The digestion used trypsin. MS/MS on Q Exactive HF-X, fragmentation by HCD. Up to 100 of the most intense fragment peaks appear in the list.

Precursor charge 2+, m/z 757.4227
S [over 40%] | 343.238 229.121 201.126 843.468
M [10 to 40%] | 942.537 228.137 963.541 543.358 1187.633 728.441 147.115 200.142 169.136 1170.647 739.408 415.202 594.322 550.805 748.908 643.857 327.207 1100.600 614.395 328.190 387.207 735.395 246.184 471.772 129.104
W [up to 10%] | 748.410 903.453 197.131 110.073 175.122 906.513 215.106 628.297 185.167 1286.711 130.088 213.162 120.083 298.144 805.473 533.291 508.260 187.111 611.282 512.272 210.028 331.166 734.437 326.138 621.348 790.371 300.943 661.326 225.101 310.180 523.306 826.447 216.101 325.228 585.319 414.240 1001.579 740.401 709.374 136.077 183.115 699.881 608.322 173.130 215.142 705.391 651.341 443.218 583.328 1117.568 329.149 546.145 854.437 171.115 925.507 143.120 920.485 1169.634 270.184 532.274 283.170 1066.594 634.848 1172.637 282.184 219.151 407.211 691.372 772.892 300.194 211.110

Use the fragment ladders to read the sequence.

A precursor at m/z 757.4227 with charge 2+ means a neutral mass of 1512.831 Da.

y series, C-terminal residue first, counted from water plus a proton (19.018):
y1 175.122: +156.104 = R
y3 407.211: +232.089 = possibly M + T (order not shown)
y4 508.260: +101.049 = T
y5 621.348: +113.088 = L/I
y6 734.437: +113.089 = L/I
y7 805.473: +71.036 = A
y8 906.513: +101.040 = T
y9 963.541: +57.028 = G
y10 1100.600: +137.059 = H
y11 1187.633: +87.033 = S
y12 1286.711: +99.078 = V
Subtract the last y ion from the whole peptide (MH+): 227.13 = possibly A + R, or L/I + N, or Q + V (order not shown)

b ladder as read from the N-terminus, with a proton (1.007) as the base:
b2 228.137: +227.130 = possibly A + R, or L/I + N, or Q + V (order not shown)
b3 327.207: +99.070 = V
b4 414.240: +87.033 = S
b6 608.322: +194.082 = possibly G + H (order not shown)
b7 709.374: +101.052 = T

Reading, N- to C-terminus: [227.130 Da]VSHGTALLT[232.089 Da]R (unresolved stretches are given as masses). Any L could be I.

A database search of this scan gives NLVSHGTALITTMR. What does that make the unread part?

227.130 Da is NL, whose residues add up to 227.127.
232.089 Da is TM, whose residues add up to 232.088.
The whole peptide comes to 1512.808 Da, against 1512.831 measured.

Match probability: 0.99
Ions assigned: imm(H) 110.073, y(1) 175.122, a(2) 200.142, b(2)-17 211.110, b(2) 228.137, int(LVS-18) 282.184, int(LVS) 300.194, b(3)-17 310.180, b(3) 327.207, y(3) 407.211, b(4) 414.240, y(4) 508.260, b(5)-18 533.291, y(10)(2+) 550.805, y(11)-18(2+) 585.319, y(11)(2+) 594.322, b(6) 608.322, y(5) 621.348, y(12)-18(2+) 634.848, y(12)(2+) 643.857, b(7) 709.374, y(6) 734.437, parent-18(2+) 748.410, parent-17(2+) 748.908, y(7) 805.473, y(8) 906.513, y(9) 963.541, y(10) 1100.600, y(11)-18 1169.634, y(11) 1187.633, y(12) 1286.711